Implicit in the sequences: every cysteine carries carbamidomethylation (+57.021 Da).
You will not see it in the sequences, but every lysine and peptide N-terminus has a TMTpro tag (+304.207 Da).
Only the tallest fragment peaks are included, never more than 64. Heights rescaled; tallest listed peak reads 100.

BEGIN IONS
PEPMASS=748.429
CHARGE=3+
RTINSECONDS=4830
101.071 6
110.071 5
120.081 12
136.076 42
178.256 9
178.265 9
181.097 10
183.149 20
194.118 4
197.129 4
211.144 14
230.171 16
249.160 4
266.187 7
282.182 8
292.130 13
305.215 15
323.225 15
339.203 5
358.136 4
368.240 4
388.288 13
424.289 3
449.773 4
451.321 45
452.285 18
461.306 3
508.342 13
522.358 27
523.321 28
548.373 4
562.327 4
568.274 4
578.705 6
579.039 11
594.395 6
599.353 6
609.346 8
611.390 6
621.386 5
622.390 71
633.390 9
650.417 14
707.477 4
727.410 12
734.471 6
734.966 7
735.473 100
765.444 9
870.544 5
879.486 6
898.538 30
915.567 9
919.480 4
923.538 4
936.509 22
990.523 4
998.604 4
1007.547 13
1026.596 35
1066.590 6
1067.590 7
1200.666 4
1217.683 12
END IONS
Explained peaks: y1 = 451.321, y2 = 522.358, y3 = 650.417, y4 = 765.444, y5 = 879.486, y6 = 936.509, y7 = 1007.547, y9 = 1217.683, y9++ = 609.346, b1 = 452.285, b2 = 523.321, b3 = 622.390, b4 = 735.473, b5 = 898.538, b6 = 1026.596, y3-NH3 = 633.390, y6-NH3 = 919.480, y7-NH3 = 990.523, y9-NH3 = 1200.666, a1 = 424.289, a3 = 594.395, a4 = 707.477, a5 = 870.544, a6 = 998.604, PL-CO internal = 183.149, PL internal = 211.144, PLA internal = 282.182, YQ internal = 292.130, QPL internal = 339.203, NDQ internal = 358.136, PLAGND internal = 568.274, imm Q = 101.071, imm F = 120.081, imm Y = 136.076, whole tag = 305.215
Top candidate: FAVLYQPLAGNDQAK
Reliability: very strong
Lower-ranked matches: none in contention
Modifications: only the fixed ones; Cleavages seen: 13 of 14; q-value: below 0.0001; Species: Mus musculus; Order taken from the database: P7-L8

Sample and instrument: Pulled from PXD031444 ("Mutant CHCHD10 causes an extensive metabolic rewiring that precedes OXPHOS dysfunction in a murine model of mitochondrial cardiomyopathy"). Taxonomy: Mus musculus. Sample details: material: heart. Proteolytic enzyme: trypsin. The spectra come from Orbitrap Fusion Lumos, and fragmentation was by HCD.